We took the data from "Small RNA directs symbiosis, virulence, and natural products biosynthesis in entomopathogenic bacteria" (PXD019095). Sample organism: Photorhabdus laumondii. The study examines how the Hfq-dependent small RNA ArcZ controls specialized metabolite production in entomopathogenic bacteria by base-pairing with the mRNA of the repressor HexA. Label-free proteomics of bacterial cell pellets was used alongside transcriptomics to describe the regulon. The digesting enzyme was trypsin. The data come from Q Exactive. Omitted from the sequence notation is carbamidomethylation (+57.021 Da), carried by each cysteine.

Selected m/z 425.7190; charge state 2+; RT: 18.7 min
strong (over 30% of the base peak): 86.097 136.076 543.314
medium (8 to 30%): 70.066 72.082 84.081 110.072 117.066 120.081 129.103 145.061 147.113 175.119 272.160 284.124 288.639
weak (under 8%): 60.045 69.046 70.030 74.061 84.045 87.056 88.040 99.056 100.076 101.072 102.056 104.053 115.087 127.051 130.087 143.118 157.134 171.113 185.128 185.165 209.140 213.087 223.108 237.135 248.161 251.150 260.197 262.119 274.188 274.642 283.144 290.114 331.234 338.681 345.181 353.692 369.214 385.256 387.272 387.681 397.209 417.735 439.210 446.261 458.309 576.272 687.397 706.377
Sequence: GSYPDAIK
Confidence: 0.99
Alternatives: none close
Molecular formula: C38H59N9O13
Theoretical neutral mass: 849.4232 Da
Precursor mass error: +0.3 ppm
Protein match: Outer membrane protein assembly factor BamD (bamD, A0A6L9JR42)
Matched peaks:
147.113: y1 +K
260.197: y2 +I
331.234: y3 +A
446.261: y4 +D
543.314: y5 +P
272.160: y5++
706.377: y6 +Y
353.692: y6++
397.209: y7++ +S
145.061: b2 +GS
129.103: y1-H2O
130.087: y1-NH3
345.181: y6-NH3++
127.051: b2-H2O
290.114: b3-H2O
117.066: a2
157.134: int(AI-CO)
185.128: int(AI)
213.087: int(PD)
284.124: int(PDA)
60.045: immonium S
70.066: immonium P
84.081: immonium K-NH3
86.097: immonium L/I
88.040: immonium D
136.076: immonium Y